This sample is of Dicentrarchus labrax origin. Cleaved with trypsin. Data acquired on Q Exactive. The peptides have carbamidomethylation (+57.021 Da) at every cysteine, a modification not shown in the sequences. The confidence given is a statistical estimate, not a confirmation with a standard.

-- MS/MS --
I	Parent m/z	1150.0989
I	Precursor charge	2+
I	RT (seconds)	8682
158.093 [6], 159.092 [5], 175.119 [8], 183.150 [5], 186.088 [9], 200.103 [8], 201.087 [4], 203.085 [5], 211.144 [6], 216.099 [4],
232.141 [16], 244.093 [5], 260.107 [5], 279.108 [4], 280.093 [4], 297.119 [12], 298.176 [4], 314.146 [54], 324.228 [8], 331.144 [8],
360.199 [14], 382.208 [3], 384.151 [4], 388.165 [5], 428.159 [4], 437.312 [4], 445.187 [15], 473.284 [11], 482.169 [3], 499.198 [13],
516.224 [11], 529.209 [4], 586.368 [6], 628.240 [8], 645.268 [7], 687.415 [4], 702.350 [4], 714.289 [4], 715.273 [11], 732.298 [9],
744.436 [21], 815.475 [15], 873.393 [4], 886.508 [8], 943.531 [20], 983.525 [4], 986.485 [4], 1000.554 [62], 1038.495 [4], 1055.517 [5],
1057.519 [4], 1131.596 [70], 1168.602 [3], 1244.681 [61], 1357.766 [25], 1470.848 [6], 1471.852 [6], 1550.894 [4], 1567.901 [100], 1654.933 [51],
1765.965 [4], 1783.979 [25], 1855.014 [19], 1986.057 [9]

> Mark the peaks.
- 175.119: y1 +R
- 232.141: y2 +G
- 360.199: y3 +Q
- 473.284: y4 +L
- 586.368: y5 +L
- 687.415: y6 +T
- 744.436: y7 +G
- 815.475: y8 +A
- 886.508: y9 +A
- 943.531: y10 +G
- 1000.554: y11 +G
- 1131.596: y12 +M
- 1244.681: y13 +L
- 1357.766: y14 +L
- 1470.848: y15 +L
- 1567.901: y16 +P
- 1654.933: y17 +S
- 1783.979: y18 +E
- 1855.014: y19 +A
- 1986.057: y20 +M
- 186.088: b2 +NA
- 314.146: b3 +Q
- 445.187: b4 +M
- 516.224: b5 +A
- 645.268: b6 +E
- 732.298: b7 +S
- 1055.517: b10 +PLL
- 1168.602: b11 +L
- 983.525: y11-NH3
- 1765.965: y18-H2O
- 297.119: b3-NH3
- 428.159: b4-NH3
- 499.198: b5-NH3
- 628.240: b6-NH3
- 714.289: b7-H2O
- 715.273: b7-NH3
- 1038.495: b10-NH3
- 158.093: a2
- 183.150: internal-PL-CO
- 200.103: internal-AQ
- 201.087: internal-AE
- 203.085: internal-MA
- 211.144: internal-PL
- 260.107: internal-QM
- 298.176: internal-SPL
- 324.228: internal-PLL
- 331.144: internal-AQM
- 437.312: internal-PLLL
- 1471.852: y15 M+1

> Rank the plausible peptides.
NAQMAESPLLLMGGAAGTLLQGR (99%)

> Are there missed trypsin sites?
Zero missed sites.